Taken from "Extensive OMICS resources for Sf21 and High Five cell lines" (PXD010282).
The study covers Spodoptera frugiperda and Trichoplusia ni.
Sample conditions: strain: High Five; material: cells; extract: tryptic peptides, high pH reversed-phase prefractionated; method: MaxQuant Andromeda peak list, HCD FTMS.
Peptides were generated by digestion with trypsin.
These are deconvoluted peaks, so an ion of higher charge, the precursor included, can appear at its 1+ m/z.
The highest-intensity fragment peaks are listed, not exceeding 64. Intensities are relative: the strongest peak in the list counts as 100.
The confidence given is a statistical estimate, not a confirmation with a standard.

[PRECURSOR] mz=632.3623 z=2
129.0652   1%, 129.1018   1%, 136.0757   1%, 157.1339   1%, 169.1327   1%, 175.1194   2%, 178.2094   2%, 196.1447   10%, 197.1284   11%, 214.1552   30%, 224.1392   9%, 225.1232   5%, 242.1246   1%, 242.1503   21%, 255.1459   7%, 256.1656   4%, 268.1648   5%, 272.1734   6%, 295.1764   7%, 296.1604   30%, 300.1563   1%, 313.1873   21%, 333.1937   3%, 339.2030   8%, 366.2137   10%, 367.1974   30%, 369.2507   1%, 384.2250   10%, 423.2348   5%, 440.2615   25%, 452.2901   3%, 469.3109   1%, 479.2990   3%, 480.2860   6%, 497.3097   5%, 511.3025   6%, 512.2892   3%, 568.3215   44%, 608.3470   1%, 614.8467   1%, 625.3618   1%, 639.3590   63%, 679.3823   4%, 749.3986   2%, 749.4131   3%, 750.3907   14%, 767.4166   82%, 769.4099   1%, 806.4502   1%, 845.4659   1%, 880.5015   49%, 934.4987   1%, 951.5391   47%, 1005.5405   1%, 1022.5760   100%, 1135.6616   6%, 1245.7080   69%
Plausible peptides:
1. QLAALQAGAPAPR [0.99]
Chemical formula: C55H94N18O16
Cleavages seen: 11 of 12
Neutral mass: 1262.710 Da
Ion assignments:
y11 1022.5760
y8 767.4166
y7 639.3590
y9 880.5015
y10 951.5391
y6 568.3215
b4-NH3 367.1974
b3-NH3 296.1604
a2 214.1552
y4 440.2615
b2 242.1503
b3 313.1873
y8-NH3 750.3907
b4 384.2250
b4-H2O 366.2137
b2-H2O 224.1392
y2-NH3 255.1459
b3-H2O 295.1764
y2 272.1734
b5-NH3 480.2860
y12 1135.6616
y5 511.3025
y4-NH3 423.2348
b2-NH3 225.1232
b5 497.3097
b7-NH3 679.3823
internal LAA 256.1656
b5-H2O 479.2990
y1 175.1194
b9-H2O 806.4502
internal AG 129.0652
a5 469.3109
internal LAAL 369.2507
b6 625.3618
y11-NH3 1005.5405
b6-NH3 608.3470